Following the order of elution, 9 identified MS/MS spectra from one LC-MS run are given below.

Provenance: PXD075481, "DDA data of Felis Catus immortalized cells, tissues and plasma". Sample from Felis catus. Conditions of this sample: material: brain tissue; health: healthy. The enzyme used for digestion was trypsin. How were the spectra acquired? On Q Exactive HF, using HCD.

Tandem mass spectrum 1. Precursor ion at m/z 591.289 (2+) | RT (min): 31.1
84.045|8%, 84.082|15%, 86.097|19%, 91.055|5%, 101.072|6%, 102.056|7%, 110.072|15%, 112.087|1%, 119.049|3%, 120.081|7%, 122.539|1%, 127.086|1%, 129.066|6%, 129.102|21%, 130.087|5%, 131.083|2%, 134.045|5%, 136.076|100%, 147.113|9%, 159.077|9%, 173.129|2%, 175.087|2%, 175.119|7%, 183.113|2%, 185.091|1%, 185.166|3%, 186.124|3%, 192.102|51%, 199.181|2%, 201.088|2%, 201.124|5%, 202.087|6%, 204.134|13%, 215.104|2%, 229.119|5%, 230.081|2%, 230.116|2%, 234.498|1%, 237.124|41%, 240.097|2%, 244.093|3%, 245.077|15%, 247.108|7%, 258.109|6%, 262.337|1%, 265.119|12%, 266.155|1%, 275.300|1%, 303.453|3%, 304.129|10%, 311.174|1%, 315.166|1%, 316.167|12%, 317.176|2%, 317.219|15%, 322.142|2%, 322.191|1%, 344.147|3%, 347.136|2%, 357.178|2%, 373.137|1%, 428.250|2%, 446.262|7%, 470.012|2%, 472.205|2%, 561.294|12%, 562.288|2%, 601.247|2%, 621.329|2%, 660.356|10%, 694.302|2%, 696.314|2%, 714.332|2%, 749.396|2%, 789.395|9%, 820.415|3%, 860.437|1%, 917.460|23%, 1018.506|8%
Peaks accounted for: 147.113 y1; 204.134 y2; 317.219 y3; 446.262 y4; 561.294 y5; 660.356 y6; 789.395 y7; 860.437 y8; 917.460 y9; 1018.506 y10; 265.119 b2; 322.142 b3; 129.102 y1-H2O; 130.087 y1-NH3; 186.124 y2-H2O; 428.250 y4-H2O; 247.108 b2-H2O; 304.129 b3-H2O; 237.124 a2; 101.072 internal GA-CO; 129.066 internal GA; 131.083 internal TG-CO; 159.077 internal TG; 201.088 internal AE; 201.124 internal EV-CO; 215.104 internal VD; 229.119 internal EV; 230.116 internal TGA; 240.097 internal GAE-H2O; 245.077 internal DE; 258.109 internal GAE; 344.147 internal EVD; 357.178 internal GAEV; 84.045 Imm-E-H2O; 84.082 Imm-K-NH3; 86.097 Imm-L/I; 102.056 Imm-E; 136.076 Imm-Y
Top candidate: YTGAEVDELGK
P(correct): 0.99
Molecular formula: C51H80N12O20

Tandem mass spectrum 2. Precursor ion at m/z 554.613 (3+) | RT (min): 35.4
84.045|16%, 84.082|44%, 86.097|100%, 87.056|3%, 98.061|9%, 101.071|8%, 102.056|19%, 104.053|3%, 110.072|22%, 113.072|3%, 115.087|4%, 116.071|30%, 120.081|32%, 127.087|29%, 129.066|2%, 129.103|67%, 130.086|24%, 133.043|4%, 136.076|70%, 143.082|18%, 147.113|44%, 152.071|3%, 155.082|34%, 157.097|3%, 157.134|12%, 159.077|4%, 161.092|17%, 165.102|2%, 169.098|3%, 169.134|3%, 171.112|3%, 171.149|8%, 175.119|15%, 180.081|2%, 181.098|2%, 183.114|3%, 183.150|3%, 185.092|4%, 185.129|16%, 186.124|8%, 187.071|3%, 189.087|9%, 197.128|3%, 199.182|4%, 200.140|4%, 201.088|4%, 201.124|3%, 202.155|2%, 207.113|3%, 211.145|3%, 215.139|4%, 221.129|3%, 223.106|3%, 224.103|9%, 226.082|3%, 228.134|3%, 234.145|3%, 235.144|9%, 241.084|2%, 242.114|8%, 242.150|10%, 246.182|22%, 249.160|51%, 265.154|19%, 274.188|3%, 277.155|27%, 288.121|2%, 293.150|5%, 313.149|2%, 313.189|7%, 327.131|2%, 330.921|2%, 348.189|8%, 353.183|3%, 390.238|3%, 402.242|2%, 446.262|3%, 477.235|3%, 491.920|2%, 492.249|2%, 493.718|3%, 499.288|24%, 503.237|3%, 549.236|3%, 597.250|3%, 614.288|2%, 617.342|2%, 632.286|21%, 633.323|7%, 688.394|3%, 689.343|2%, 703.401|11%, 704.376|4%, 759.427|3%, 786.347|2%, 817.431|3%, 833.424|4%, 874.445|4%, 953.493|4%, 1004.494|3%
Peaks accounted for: 147.113 y1; 246.182 y2; 617.342 y5; 688.394 y6; 759.427 y7; 874.445 y8; 189.087 b2; 129.103 y1-H2O; 130.086 y1-NH3; 161.092 a2; 84.045 Imm-E-H2O; 84.082 Imm-K-NH3; 86.097 Imm-L/I; 102.056 Imm-E; 104.053 Imm-M
Top candidate: STPGMGKEDAAEEIVK
P(correct): 0.90
Molecular formula: C69H116N18O27S

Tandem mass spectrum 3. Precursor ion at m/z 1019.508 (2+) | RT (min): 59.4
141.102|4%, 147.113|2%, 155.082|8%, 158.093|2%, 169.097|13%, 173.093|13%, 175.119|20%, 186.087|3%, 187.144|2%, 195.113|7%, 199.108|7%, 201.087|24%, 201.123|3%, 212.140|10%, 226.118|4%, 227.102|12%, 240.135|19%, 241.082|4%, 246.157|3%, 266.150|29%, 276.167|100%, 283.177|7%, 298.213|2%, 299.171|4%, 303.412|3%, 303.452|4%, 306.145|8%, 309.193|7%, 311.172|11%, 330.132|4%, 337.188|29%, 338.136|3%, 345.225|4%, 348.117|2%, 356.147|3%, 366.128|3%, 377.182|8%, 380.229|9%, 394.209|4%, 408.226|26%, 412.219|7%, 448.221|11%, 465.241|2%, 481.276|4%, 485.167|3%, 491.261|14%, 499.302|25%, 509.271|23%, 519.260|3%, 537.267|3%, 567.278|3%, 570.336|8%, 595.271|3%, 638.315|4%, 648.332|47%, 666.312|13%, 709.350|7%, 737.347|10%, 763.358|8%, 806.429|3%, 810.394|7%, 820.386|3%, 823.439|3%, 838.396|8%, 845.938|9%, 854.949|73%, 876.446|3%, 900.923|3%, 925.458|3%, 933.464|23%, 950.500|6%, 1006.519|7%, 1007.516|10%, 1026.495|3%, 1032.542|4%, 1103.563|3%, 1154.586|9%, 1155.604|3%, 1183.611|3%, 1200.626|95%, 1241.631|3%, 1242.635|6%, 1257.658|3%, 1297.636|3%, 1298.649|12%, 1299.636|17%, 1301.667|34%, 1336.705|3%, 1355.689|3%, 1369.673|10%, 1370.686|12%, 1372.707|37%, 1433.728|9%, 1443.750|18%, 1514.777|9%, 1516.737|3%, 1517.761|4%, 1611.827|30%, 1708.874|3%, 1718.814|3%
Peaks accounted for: 175.119 y1; 276.167 y2; 648.332 y6; 763.358 y7; 876.446 y8; 933.464 y9; 1032.542 y10; 1103.563 y11; 1200.626 y12; 1301.667 y13; 1372.707 y14; 1443.750 y15; 1514.777 y16; 1611.827 y17; 806.429 y17²⁺; 1708.874 y18; 854.949 y18²⁺; 201.087 b2; 330.132 b3; 595.271 b6; 666.312 b7; 737.347 b8; 838.396 b9; 158.093 y1-NH3; 1183.611 y12-NH3; 1355.689 y14-NH3; 845.938 y18-H2O²⁺; 820.386 b9-H2O; 1257.658 b14-H2O; 1516.737 b17-H2O; 173.093 a2; 567.278 a6; 638.315 a7; 709.350 a8; 141.102 internal PA-CO; 169.097 internal PA; 195.113 internal PP; 199.108 internal TP; 227.102 internal EP; 240.135 internal PAA; 266.150 internal PPA; 311.172 internal PAAA; 337.188 internal PPAA; 338.136 internal EEP-H2O; 356.147 internal EEP; 408.226 internal PPAAA; 412.219 internal PAAAT; 509.271 internal PPAAAT
Top candidate: AEEPPAAATPAVGLDSGLDTR
P(correct): 0.99
Molecular formula: C86H140N24O33
Probable second peptide in the scan: GNFGGSFAGSFGGAGGHAPGVAR/2 at m/z 1017.99, with 246.157 y2; 345.225 y3; 499.302 y5; 570.336 y6; 1006.519 y12; 1297.636 y15

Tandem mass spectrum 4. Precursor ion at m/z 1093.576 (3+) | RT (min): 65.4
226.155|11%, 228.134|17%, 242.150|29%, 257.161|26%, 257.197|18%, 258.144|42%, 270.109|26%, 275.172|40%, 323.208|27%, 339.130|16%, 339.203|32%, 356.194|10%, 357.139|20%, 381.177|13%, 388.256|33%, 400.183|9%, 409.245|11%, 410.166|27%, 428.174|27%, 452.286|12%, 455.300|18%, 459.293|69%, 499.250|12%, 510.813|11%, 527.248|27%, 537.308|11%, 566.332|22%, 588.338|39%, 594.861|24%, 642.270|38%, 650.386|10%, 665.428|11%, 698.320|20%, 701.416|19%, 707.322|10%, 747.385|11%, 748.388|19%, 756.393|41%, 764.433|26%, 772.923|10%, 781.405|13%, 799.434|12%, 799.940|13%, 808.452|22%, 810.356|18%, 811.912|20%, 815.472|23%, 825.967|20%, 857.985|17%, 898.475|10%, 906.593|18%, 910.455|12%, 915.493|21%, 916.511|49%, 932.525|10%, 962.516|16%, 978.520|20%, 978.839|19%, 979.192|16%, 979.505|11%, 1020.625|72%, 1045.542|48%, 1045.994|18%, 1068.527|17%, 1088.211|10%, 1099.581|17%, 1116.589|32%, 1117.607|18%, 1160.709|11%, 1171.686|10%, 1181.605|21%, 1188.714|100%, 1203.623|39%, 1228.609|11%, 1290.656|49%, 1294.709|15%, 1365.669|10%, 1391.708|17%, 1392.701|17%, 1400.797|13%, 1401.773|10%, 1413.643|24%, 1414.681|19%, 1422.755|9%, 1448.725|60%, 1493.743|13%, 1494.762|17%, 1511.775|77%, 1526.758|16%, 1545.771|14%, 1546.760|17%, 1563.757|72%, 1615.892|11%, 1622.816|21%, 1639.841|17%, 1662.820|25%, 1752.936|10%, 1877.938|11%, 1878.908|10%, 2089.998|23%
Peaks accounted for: 275.172 y2; 748.388 y6; 962.516 y8; 1099.581 y9; 1228.609 y10; 1511.775 y13; 756.393 y13²⁺; 1639.841 y14; 1752.936 y15; 781.405 b7; 499.250 b9²⁺; 1413.643 b13; 707.322 b13²⁺; 257.161 y2-H2O; 258.144 y2-NH3; 1493.743 y13-H2O; 1494.762 y13-NH3; 747.385 y13-H2O²⁺; 1622.816 y14-NH3; 811.912 y14-NH3²⁺; 698.320 b13-H2O²⁺; 323.208 internal PPK; 339.203 internal IQP; 452.286 internal IIQP
Top candidate: ESEPPKLTDEETGIIQPSVEHTLSKEEQK
P(correct): 0.90
Molecular formula: C140H228N36O54

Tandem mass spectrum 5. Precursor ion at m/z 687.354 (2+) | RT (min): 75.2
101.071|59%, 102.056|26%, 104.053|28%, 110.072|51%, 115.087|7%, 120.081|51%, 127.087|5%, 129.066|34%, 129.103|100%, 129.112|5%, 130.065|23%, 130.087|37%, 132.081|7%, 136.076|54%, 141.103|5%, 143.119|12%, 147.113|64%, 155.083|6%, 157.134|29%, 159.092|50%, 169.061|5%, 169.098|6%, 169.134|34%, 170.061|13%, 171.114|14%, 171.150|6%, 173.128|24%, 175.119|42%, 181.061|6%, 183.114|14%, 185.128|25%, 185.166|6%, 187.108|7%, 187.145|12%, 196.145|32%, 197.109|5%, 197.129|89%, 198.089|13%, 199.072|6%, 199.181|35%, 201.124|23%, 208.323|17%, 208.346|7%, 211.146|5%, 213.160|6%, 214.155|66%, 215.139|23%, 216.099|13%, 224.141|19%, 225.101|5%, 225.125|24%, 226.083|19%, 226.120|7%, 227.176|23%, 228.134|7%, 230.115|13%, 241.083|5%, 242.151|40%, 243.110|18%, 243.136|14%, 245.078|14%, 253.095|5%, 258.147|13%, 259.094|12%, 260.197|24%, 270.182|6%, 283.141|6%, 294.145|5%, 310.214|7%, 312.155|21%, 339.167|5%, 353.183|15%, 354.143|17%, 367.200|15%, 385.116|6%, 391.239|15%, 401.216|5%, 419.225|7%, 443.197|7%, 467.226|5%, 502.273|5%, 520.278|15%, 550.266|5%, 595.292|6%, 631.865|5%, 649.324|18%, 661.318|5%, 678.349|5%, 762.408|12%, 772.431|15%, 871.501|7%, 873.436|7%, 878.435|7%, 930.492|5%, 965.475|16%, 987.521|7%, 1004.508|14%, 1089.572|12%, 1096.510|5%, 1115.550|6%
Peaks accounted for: 147.113 y1; 260.197 y2; 391.239 y3; 520.278 y4; 649.324 y5; 762.408 y6; 1004.508 y8; 242.151 b2; 129.103 y1-H2O; 130.087 y1-NH3; 502.273 y4-H2O; 873.436 y7-NH3; 1115.550 y9-NH3; 224.141 b2-H2O; 225.125 b2-NH3; 353.183 b3-NH3; 467.226 b4-NH3; 965.475 b8-H2O; 1096.510 b9-H2O; 101.071 a1; 214.155 a2; 678.349 p-H2O²⁺; 102.056 Imm-E; 104.053 Imm-M
Top candidate: QIQNQLEEMLK
P(correct): 0.99
Molecular formula: C58H100N16O20S

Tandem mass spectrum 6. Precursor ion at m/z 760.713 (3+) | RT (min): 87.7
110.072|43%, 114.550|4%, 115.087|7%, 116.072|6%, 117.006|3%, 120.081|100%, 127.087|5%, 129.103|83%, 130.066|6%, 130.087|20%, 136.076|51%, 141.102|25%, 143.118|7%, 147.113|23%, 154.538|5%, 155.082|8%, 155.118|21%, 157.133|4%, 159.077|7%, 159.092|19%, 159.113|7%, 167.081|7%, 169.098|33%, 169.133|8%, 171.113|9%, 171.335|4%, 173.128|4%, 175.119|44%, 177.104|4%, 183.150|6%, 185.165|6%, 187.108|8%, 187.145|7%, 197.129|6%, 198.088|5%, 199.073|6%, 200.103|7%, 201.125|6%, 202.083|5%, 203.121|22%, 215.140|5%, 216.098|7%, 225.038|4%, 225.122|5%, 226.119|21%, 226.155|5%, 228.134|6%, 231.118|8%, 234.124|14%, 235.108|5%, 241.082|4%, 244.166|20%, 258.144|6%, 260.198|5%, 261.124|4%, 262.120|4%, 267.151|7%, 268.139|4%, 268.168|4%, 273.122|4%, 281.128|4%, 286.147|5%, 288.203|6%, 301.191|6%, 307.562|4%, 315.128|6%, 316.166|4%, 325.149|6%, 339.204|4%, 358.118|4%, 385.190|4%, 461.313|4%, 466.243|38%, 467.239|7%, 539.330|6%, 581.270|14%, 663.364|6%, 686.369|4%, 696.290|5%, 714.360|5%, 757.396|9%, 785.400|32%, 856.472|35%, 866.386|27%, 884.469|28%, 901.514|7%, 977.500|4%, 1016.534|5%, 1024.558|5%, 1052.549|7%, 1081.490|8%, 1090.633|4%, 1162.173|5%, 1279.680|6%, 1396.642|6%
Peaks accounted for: 175.119 y1; 466.243 y4; 581.270 y5; 696.290 y6; 866.386 y8; 1081.490 y10; 1396.642 y13; 268.139 b2; 714.360 b6; 785.400 b7; 884.469 b8; 1052.549 b10; 286.147 y3-NH3; 757.396 a7; 856.472 a8; 1024.558 a10; 258.144 internal SVA; 268.168 internal AVP; 273.122 internal SQG; 316.166 internal PAF; 339.204 internal AVPA; 120.081 Imm-F; 136.076 Imm-Y
Top candidate: (pyro)-QRPYSVAVPAFSQGLDDYGAR
P(correct): 0.99
Molecular formula: C102H150N28O32

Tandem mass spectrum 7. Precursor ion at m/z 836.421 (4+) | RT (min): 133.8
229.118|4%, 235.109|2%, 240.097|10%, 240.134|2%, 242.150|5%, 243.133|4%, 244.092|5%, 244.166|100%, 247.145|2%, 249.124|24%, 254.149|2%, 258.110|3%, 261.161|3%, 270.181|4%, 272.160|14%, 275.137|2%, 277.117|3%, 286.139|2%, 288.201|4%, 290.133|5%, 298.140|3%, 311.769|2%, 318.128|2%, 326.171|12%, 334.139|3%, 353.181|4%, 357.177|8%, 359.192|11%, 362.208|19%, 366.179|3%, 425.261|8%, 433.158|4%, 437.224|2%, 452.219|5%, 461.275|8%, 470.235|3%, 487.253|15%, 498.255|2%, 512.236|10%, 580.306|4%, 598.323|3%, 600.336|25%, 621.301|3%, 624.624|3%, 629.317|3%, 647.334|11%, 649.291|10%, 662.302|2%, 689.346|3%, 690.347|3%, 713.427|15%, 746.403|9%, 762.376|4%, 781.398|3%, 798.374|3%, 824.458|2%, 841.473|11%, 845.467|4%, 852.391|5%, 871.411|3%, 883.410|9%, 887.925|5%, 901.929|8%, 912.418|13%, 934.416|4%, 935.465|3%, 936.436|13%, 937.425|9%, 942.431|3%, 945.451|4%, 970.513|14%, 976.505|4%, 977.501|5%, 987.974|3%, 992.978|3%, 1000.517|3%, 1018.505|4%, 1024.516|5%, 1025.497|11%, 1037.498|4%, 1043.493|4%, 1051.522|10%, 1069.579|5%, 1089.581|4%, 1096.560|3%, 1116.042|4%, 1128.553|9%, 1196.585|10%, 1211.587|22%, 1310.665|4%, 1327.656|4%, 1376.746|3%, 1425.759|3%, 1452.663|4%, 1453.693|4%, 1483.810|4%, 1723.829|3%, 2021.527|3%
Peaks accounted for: 244.166 y2; 359.192 y3; 487.253 y4; 600.336 y5; 713.427 y6; 841.473 y7; 970.513 y8; 1069.579 y9; 1024.516 y28³⁺; 272.160 b3; 498.255 b5; 798.374 b15²⁺; 1723.829 b16; 987.974 b19²⁺; 1037.498 b20²⁺; 824.458 y7-NH3; 254.149 b3-H2O; 1128.553 b22-H2O²⁺; 286.139 internal VAD; 326.171 internal PEV; 357.177 internal VEQ; 366.179 internal DHI; 512.236 internal PEVAD; 649.291 internal PEVADH
Top candidate: GLTPEVADHIGDYVQQHGGVSLVEQLLQDPK
P(correct): 0.90
Molecular formula: C147H232N40O49

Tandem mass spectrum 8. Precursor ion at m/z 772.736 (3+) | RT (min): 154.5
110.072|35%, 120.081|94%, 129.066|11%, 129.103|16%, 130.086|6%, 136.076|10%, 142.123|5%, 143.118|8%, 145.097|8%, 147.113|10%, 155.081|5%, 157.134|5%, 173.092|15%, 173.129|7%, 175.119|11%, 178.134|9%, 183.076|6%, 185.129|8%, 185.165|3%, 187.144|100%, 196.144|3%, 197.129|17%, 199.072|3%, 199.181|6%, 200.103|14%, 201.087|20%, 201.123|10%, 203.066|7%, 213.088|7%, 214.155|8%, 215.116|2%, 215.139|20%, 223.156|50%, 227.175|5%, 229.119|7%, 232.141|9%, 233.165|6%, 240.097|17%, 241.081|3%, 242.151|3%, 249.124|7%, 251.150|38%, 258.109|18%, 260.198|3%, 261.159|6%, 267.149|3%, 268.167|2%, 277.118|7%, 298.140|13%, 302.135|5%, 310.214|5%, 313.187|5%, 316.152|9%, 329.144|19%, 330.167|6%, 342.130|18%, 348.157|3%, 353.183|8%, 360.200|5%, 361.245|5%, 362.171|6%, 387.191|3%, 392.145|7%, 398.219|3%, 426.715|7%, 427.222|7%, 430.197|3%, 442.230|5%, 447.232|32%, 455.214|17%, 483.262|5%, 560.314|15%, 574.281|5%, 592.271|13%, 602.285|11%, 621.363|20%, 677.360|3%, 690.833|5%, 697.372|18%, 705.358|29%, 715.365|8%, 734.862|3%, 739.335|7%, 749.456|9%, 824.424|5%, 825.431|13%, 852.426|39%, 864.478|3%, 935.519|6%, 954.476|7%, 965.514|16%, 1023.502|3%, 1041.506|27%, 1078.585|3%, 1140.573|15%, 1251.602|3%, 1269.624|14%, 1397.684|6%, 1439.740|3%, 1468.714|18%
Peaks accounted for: 147.113 y1; 260.198 y2; 361.245 y3; 621.363 y5; 749.456 y6; 864.478 y7; 935.519 y8; 1439.740 y12; 215.139 b2; 330.167 b3; 129.103 y1-H2O; 130.086 y1-NH3; 197.129 b2-H2O; 187.144 a2; 298.140 internal LDS-H2O; 316.152 internal LDS; 348.157 internal AEF; 362.171 internal PYT; 387.191 internal DSLA; 392.145 internal FED; 120.081 Imm-F; 136.076 Imm-Y
Top candidate: TLDSLAEFFEDLADKPYTLK
P(correct): 0.99
Molecular formula: C107H162N22O35
Probable second peptide in the scan: HIPDEIFLLTAEQIAQEVSEQHLSQGR/4 at m/z 772.90, with 175.119 y1; 232.141 y2; 251.150 b2; 360.200 y3; 447.232 y4; 560.314 y5; 592.271 b5; 697.372 y6; 705.358 b6; 825.431 y7; 852.426 b7; 954.476 y8; 965.514 b8; 1041.506 y9; 1140.573 y10; 1269.624 y11; 1397.684 y12; 1468.714 y13

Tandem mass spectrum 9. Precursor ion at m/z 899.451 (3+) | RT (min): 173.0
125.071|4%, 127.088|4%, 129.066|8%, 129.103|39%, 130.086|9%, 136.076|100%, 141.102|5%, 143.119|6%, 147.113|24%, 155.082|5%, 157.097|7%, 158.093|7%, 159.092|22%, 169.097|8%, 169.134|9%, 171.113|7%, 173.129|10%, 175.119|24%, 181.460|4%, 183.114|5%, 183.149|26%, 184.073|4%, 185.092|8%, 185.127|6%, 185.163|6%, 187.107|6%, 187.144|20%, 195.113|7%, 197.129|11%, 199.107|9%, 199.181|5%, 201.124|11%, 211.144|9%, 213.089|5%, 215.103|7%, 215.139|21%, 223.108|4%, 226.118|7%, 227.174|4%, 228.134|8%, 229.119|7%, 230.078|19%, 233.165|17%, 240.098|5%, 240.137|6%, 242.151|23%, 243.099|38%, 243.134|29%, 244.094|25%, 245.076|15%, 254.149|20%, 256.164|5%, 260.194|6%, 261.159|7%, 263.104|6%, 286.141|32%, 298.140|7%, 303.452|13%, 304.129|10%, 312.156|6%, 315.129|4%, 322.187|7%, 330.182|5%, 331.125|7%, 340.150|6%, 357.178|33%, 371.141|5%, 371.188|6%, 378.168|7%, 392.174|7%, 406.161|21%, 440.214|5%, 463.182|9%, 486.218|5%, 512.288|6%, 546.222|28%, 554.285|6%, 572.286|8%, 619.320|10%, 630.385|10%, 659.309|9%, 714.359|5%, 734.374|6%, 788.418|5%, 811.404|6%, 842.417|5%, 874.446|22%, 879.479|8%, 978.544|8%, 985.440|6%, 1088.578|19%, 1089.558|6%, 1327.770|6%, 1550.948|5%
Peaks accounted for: 175.119 y1; 322.187 y2; 226.118 y3²⁺; 619.320 y5; 879.479 y7; 978.544 y8; 171.113 b2; 286.141 b3; 985.440 b9; 158.093 y1-NH3; 143.119 a2
Top candidate: VADQAELEEIAFDSSLVFIPAEFR
P(correct): 0.90
Molecular formula: C123H186N28O40